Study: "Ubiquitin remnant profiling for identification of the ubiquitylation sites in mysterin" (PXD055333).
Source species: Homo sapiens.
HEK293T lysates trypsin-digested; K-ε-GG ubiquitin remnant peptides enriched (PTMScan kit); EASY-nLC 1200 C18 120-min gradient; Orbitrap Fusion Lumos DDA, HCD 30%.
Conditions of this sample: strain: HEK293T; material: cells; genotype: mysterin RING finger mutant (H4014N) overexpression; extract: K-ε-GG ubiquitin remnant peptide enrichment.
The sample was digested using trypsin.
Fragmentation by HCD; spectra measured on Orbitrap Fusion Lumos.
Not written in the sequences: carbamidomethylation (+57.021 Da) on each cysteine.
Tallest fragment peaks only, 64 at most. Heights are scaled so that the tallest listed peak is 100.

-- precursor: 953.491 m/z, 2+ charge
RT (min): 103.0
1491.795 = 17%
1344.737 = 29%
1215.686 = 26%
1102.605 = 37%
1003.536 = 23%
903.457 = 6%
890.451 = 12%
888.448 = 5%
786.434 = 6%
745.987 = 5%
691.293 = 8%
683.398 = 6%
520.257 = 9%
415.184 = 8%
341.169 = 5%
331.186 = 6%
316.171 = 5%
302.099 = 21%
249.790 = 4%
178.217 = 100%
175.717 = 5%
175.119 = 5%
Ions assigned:
ion	m/z
y8	1102.61
y10	1344.74
y9	1215.69
y7	1003.54
b3	302.10
y11	1491.80
y6	890.45
y4	520.26
b6	691.29
b4	415.18
b8	903.46
y1	175.12
Suggested sequence: DGELFEIVIQK[GG]MVDR
Conf.: very high
Elemental formula: C83H136N22O27S
Monoisotopic mass: 1904.9666 Da
Intensity explained: 57%
Bonds covered: 9 of 14
Species: Homo sapiens
Precursor neutral mass: 1904.967 Da